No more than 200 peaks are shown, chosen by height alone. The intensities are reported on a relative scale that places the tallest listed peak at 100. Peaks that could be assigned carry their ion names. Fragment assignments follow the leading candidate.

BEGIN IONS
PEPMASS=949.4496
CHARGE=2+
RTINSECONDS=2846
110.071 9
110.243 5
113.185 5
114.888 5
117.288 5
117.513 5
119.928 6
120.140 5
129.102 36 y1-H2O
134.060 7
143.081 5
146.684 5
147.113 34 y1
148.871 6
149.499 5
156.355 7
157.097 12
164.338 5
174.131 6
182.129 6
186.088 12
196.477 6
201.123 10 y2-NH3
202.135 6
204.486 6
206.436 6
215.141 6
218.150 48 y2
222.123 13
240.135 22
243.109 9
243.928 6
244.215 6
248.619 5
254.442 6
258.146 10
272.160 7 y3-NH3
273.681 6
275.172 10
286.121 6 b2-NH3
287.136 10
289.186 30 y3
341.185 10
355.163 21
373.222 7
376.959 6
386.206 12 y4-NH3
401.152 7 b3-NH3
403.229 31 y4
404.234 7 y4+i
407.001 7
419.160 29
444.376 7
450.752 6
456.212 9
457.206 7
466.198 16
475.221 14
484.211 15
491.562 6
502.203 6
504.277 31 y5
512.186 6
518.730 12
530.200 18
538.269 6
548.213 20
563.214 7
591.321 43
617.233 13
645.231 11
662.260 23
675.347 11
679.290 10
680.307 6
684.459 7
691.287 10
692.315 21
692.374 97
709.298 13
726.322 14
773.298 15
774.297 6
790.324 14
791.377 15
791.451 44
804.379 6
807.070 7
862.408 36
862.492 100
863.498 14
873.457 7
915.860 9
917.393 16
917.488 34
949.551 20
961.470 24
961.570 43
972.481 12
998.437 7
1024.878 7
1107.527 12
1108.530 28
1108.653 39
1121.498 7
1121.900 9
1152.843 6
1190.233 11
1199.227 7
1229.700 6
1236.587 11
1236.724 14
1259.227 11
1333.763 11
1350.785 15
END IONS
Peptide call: (carb)-KMDENEFVAVTSTNAAK
Chance of being right: 90%
Mods: carbamylation on the N-terminus | Theoretical neutral mass: 1896.8887 Da | Share of listed intensity explained: 16% | Backbone bonds with an ion: 5 of 16 | Protein's organism: Homo sapiens | Observed mass: 1896.885 Da

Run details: This one is from Homo sapiens. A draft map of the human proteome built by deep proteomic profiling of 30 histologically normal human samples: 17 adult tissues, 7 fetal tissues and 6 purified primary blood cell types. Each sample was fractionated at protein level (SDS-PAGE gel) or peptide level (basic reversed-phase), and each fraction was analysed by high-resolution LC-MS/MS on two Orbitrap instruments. Experimental condition: clinical group: histologically normal; time: adult; material: frontal cortex; extract: basic reversed-phase peptide fractionation; method: basic reversed-phase fractionation, LTQ Orbitrap Elite; fraction: 21. Note that fragmentation was by HCD.